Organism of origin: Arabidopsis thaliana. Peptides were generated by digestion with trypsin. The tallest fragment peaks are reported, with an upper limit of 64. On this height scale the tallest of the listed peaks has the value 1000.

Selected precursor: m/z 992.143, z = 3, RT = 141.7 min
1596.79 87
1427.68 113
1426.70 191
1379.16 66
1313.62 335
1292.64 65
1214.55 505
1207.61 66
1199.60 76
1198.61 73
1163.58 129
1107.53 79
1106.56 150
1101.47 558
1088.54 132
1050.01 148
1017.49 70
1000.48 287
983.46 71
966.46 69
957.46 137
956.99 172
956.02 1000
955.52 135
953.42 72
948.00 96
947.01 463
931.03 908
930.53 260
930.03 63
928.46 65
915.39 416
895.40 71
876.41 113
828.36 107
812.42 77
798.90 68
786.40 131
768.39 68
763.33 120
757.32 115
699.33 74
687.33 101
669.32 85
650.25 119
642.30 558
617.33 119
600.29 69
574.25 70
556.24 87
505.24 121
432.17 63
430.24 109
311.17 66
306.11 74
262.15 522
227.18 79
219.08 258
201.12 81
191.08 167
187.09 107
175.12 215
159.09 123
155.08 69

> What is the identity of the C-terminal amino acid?
It is arginine (R).

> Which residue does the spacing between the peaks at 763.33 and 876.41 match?
Gap: 113.08 | Match: leucine or isoleucine (L/I) | Residue mass: 113.08

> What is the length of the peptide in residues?
It contains 30 residues.

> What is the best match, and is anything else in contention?
M[Oxidation]ASSGEALLVSGGSDGLLVLWSADHGADSR, secure, 99%

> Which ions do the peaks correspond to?
b2-CH4SO = 155.08 | imm. W = 159.09 | y1 = 175.12 | a2 = 191.08 | b2 = 219.08 | internal LL = 227.18 | y2 = 262.15 | b3 = 306.11 | y5 = 505.24 | y6 = 642.30 | b7 = 650.25 | b8-CH4SO = 699.33 | y7 = 757.32 | b8 = 763.33 | y15 2+ = 798.90 | b9-CH4SO = 812.42 | y8 = 828.36 | b9 = 876.41 | y9 = 915.39 | y18 2+ = 928.46 | b10-H2O = 957.46 | y20 2+ = 1000.48 | y21 2+ = 1050.01 | y10 = 1101.47 | y22 2+ = 1106.56 | y24 2+ = 1198.61 | y11 = 1214.55 | y12 = 1313.62 | y13 = 1426.70 | y15 = 1596.79

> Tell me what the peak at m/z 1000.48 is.
The ion at m/z 1000.48 is y20 2+, corresponding to the last 20 residues (SGGSDGLLVLWSADHGADSR), charge 2+.

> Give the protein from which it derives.
Transducin/WD40 repeat-like superfamily protein (TWD40-2, F4KIH8), residues 222 to 251; it is shared, with other genes numbering 3.

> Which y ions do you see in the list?
y1, y2, y5, y6, y7, y8, y9, y10, y11, y12, y13, y15, y18, y20, y21, y22 and y24.

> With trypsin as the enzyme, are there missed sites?
It has none.